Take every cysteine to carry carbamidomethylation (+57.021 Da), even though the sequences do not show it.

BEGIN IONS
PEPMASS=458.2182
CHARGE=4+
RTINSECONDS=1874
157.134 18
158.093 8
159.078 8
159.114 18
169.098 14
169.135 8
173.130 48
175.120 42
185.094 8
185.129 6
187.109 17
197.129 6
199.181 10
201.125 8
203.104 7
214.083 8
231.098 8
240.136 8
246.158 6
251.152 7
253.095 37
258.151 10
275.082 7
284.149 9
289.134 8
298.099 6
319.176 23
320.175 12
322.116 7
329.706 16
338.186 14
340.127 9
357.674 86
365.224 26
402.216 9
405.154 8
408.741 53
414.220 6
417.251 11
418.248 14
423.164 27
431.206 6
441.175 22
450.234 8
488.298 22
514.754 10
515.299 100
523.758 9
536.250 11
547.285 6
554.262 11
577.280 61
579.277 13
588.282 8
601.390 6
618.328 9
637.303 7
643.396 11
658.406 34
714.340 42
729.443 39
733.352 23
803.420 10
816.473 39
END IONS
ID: DHSTLTEENCKPVGSR
ID confidence: almost certain
Modified residues: only the fixed ones; Precursor error: +3.4 ppm; Cleavages seen: 12 of 15; Protein's organism: Bombyx mori; Precursor neutral mass: 1828.844 Da; Residues whose order the peaks leave open: D1-H2, E8-N9, G14-S15
Assigned peaks:
175.120,y_1 +R
319.176,y_3 +GS
418.248,y_4 +V
515.299,y_5 +P
258.151,y_5^2+
643.396,y_6 +K
803.420,y_7 +C
402.216,y_7^2+
523.758,y_9^2+ +EN
588.282,y_10^2+ +E
253.095,b_2 +DH
340.127,b_3 +S
441.175,b_4 +T
554.262,b_5 +L
158.093,y_1-NH3
450.234,y_8-H2O^2+
514.754,y_9-H2O^2+
579.277,y_10-H2O^2+
322.116,b_3-H2O
423.164,b_4-H2O
536.250,b_5-H2O
637.303,b_6-H2O

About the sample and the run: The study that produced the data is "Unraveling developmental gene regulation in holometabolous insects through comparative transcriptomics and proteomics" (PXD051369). The sample derives from Bombyx mori. Experimental condition: material: whole animal; time: egg, freshly laid (white); stage: egg. Proteolytic enzyme: trypsin. These are HCD spectra acquired on Orbitrap Exploris 480.